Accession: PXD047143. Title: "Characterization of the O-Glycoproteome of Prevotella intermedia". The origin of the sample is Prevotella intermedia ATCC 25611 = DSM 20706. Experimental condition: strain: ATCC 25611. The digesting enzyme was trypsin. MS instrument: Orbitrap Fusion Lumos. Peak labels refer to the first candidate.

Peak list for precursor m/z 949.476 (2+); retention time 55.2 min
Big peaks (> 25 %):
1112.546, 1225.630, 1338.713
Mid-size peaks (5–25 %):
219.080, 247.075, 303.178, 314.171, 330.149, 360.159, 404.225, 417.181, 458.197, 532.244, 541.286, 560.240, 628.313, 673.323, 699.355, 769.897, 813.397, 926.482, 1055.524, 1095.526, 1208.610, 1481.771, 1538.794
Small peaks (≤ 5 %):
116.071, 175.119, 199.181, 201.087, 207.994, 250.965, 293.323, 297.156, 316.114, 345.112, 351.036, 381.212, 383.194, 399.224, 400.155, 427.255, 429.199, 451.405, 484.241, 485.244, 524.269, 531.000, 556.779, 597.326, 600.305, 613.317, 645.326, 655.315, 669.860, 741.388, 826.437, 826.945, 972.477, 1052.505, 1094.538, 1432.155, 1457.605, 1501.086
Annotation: {"y1": 175.119, "y3": 303.178, "y4": 404.225, "y5": 541.286, "y6": 628.313, "y7": 699.355, "y8": 813.397, "y9": 926.482, "y10": 1055.524, "y11": 1112.546, "y11²⁺": 556.779, "y12": 1225.630, "y12²⁺": 613.317, "y13": 1338.713, "y13²⁺": 669.860, "y14": 1481.771, "y14²⁺": 741.388, "y15": 1538.794, "y15²⁺": 769.897, "y16²⁺": 826.437, "b2": 247.075, "b3": 360.159, "b4": 417.181, "b5": 560.240, "b6": 673.323, "b9": 972.477, "y11-H2O": 1094.538, "y11-NH3": 1095.526, "y12-NH3": 1208.610, "b6-H2O": 655.315, "a2": 219.080, "a5": 532.244, "a6": 645.326, "internal GE[Methyl]": 201.087, "internal LGE[Methyl]": 314.171, "internal LGE[Methyl]L": 427.255, "y16²⁺ isotope": 826.945}
Best hit: DMLGE[Methyl]LLGELNASHTGAR (confidence 90%)
PTMs: methylation on E5; Formula: C79H132N24O28S; Theoretical neutral mass: 1896.9364 Da; Backbone bonds with an ion: 15 of 17; Neutral mass: 1896.937 Da